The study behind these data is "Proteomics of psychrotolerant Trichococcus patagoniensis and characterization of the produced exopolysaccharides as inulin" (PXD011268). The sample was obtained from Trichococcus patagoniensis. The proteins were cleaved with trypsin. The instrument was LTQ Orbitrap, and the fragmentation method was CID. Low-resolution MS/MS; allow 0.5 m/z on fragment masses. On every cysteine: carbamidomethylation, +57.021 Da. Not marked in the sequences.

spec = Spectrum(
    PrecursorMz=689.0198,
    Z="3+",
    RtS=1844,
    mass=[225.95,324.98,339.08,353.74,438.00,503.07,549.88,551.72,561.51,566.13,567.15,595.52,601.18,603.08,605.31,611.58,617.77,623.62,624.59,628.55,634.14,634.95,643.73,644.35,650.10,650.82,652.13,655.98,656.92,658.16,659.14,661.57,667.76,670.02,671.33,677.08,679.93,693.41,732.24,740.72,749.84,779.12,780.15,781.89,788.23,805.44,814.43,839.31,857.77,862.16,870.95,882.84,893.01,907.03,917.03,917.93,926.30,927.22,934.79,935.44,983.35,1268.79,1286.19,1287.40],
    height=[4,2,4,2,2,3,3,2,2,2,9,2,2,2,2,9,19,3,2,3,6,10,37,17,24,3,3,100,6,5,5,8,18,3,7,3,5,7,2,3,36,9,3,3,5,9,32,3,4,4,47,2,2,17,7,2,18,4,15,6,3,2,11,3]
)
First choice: VPQLEIVPNSAEERLHSM[+15.9949] (99%)
Molecular formula: C88H145N25O30S | Calculated mass: 2064.0310 Da | Intensity explained: 72% | Bond coverage: 11 of 17 | Source protein: Alpha-S1-casein (CSN1S1, P02662) | Organism: Bos taurus | Precursor neutral mass: 2064.038 Da | Stretches of unproven order: I6-V7, P8-A11, L15-H16, S17-M18
Fragment annotation: 324.98 [b3]; 438.00 [b4]; 503.07 [y4]; 567.15 [b5]; 617.77 [y16-H2O+++ or y16-NH3+++]; 634.95 [y11-NH3++ or y11-H2O++]; 643.73 [y11++]; 650.10 [y17-H2O+++ or y17-NH3+++]; 655.98 [y17+++]; 659.14 [y5]; 749.84 [y13++]; 779.12 [b7]; 780.15 [b7 iso1]; 781.89 [b14++]; 788.23 [y6]; 805.44 [y14-H2O++ or y14-NH3++]; 814.43 [y14++]; 870.95 [y15++]; 907.03 [b16++]; 917.03 [y7]; 917.93 [y7 iso1]; 926.30 [y16-NH3++ or y16-H2O++]; 934.79 [y16++]; 983.35 [y17++]; 1286.19 [y11]